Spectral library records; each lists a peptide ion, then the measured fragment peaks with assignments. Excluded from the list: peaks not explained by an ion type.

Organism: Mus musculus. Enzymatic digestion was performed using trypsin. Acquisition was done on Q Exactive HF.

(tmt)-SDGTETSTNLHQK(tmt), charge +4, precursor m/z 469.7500
(102.056, 34) "immonium E"
(110.072, 100) "immonium H"
(161.092, 9) "internal-TS-CO"
(171.077, 10) "internal-TS-H2O"
(189.087, 8) "internal-TS"
(216.098, 12) "internal-TN"
(230.170, 80) "tag ion"
(317.203, 20) "b1+"
(321.200, 37) "y3++"
(376.276, 76) "y1+"
(432.228, 72) "b2+"
(487.307, 21) "y2-NH3+"
(489.251, 64) "b3+"
(504.335, 91) "y2+"
(528.804, 8) "y7++"
(562.304, 29) "a4+"
(572.289, 40) "b4-H2O+"
(590.299, 31) "b4+"
(641.394, 51) "y3+"
(691.348, 11) "a5+"
(719.343, 17) "b5+"
How sure: 90%

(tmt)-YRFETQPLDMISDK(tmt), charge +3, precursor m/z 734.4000
(101.072, 13) "immonium Q"
(120.081, 28) "immonium F"
(136.076, 11) "immonium Y"
(230.171, 95) "tag ion"
(326.171, 25) "internal-PLD"
(376.276, 100) "y1+"
(413.228, 9) "b4++"
(491.303, 13) "y2+"
(527.781, 25) "b6++"
(576.307, 20) "b7++"
(578.336, 53) "y3+"
(690.363, 52) "b9++"
(691.421, 16) "y4+"
(808.422, 12) "b4-NH3+"
(822.461, 13) "y5+"
(909.470, 7) "b5-NH3+"
(926.501, 9) "b5+"
(937.488, 13) "y6+"
(1026.558, 14) "a6+"
(1037.528, 11) "b6-NH3+"
(1054.554, 15) "b6+"
(1379.721, 13) "b9+"
How sure: 99%

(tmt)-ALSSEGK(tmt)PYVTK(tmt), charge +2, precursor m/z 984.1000
(230.171, 100) "tag ion"
(273.213, 10) "a1+"
(301.208, 19) "b1+"
(376.276, 27) "y1+"
(414.292, 12) "b2+"
(415.288, 4) "internal-GK(tmt)"
(477.324, 16) "y2+"
(501.325, 7) "b3+"
(566.344, 4) "b7++"
(576.394, 8) "y3+"
(625.898, 4) "y7++"
(689.404, 4) "a5+"
(696.400, 4) "b9++"
(717.397, 7) "b5+"
(774.415, 5) "b6+"
(836.509, 37) "y5+"
(1103.685, 13) "a7+"
(1131.681, 17) "b7+"
(1250.790, 4) "y7+"
How sure: 99%